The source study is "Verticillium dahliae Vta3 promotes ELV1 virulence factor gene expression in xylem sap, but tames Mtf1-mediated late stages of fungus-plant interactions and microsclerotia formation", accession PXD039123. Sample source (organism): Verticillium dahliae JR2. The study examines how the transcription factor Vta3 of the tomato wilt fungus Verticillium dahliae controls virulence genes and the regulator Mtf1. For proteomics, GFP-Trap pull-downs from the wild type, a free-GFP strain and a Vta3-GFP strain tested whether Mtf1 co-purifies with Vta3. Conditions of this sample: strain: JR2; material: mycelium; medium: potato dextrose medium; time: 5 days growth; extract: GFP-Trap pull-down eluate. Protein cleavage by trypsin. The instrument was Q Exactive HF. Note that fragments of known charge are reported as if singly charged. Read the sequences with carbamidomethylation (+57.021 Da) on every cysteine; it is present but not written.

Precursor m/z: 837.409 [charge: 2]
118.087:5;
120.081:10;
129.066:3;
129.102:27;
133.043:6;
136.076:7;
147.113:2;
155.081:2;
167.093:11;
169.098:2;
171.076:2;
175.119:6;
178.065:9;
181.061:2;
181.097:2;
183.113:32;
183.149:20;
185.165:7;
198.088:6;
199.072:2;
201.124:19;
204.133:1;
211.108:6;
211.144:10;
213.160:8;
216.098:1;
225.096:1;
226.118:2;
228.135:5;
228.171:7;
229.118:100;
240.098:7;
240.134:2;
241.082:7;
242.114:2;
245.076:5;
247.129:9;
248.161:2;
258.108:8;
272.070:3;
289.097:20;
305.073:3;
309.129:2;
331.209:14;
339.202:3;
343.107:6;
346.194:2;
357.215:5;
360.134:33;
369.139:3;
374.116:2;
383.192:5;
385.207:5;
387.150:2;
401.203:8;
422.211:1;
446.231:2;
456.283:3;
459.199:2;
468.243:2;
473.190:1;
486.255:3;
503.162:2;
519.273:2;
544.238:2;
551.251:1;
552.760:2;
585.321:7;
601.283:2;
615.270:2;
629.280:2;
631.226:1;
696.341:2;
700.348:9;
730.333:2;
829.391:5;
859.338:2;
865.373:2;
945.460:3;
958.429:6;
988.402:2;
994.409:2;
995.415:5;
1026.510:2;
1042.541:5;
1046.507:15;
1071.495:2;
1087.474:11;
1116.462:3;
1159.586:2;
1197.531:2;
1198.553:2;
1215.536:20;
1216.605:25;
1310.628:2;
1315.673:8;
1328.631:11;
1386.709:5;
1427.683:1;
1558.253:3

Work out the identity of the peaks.
y1 +V = 118.087, y2 +E = 247.129, y3 +V = 346.194, b2 +VK = 228.171, b3 +E = 357.215, b4 +V = 456.283, b5 +E = 585.321, b6 +D = 700.348, b7 +E = 829.391, b8 +E = 958.429, b9 +E = 1087.474, b9^2 = 544.238, b10 +Q = 1215.536, b11 +L = 1328.631, b12 +V = 1427.683, y2-H2O = 229.118, y9-H2O = 1071.495, b2-NH3 = 211.144, b3-H2O = 339.202, b10-H2O = 1197.531, b11-H2O = 1310.628, internal EEQ-H2O = 369.139, internal EDE = 374.116, internal EEQ = 387.150, internal KEVE = 486.255, internal EDEE = 503.162

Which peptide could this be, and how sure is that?
VKEVEDEEEQLVEV (99%)

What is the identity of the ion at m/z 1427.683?
The ion b12 gives the peak at m/z 1427.683; it corresponds to the first 12 residues (VKEVEDEEEQLV), charge 1+.